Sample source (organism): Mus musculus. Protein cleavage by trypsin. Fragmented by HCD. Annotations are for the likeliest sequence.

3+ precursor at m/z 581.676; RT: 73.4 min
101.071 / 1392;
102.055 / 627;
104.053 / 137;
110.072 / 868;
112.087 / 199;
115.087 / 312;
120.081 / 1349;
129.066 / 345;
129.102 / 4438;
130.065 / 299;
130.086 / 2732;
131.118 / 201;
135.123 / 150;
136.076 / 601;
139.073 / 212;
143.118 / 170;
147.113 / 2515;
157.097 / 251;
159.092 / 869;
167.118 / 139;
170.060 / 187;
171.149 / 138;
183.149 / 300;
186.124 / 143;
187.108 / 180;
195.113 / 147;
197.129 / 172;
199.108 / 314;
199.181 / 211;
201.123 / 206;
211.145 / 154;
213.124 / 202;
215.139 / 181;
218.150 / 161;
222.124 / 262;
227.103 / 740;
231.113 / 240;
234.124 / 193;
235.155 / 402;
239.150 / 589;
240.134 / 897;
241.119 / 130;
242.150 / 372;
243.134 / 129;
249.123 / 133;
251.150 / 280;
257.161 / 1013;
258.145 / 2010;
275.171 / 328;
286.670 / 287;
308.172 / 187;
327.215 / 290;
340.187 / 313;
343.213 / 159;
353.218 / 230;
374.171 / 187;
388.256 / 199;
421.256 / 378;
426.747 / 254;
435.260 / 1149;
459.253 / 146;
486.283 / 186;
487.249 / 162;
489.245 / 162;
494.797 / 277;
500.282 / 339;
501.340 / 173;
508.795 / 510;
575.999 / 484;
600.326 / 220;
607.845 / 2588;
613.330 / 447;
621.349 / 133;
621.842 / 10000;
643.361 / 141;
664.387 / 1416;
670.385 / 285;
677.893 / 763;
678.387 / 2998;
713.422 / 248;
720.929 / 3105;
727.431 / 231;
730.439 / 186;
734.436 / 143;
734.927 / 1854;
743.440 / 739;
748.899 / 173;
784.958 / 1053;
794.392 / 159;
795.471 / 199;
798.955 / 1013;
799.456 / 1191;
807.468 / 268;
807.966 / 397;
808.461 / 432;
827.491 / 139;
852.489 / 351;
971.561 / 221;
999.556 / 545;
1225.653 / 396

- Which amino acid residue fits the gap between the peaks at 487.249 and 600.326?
  The peaks are 113.077 apart, matching leucine or isoleucine (L/I) with residue mass 113.084.

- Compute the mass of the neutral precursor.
  1742.006 Da, i.e. (m/z − 1.00728) × 3.

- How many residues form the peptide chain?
  Number of residues: 14.

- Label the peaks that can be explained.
  101.07 → immonium Q
102.06 → immonium E
112.09 → immonium R-NH3
120.08 → immonium F
129.10 → y1-H2O+
130.09 → y1-NH3+
143.12 → a2+
147.11 → y1+
199.11 → int. PE-CO
215.14 → int. EI-CO
227.10 → int. PE
242.15 → int. LQ
243.13 → int. EI
257.16 → y2-H2O+
258.15 → y2-NH3+
275.17 → y2+
327.22 → b3+
340.19 → int. PEI
374.17 → int. FPE
388.26 → y3+
426.75 → b7-NH3++
435.26 → b7++
459.25 → a4+
487.25 → b4+
500.28 → b8-NH3++
501.34 → y4+
508.80 → b8++
576.00 → parent-NH3+++
600.33 → b5+
613.33 → b10-NH3++
621.84 → b10++
678.39 → b11++
727.43 → y6+
734.93 → b12++
798.96 → b13++
799.46 → b13++ 13C
852.49 → b7-NH3+
999.56 → b8-NH3+
1225.65 → b10-NH3+

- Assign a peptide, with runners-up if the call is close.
  LGRC(+57.02)ILRFPEILQK, 0.99

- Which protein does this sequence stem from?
  Arginine--tRNA ligase, cytoplasmic (Rars1, Q9D0I9), residues 574 to 587.

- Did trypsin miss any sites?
  2, located after R3 and R7.

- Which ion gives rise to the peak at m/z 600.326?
  m/z 600.326 is due to b5+, that is, the first 5 residues (LGRCI), charge 1+.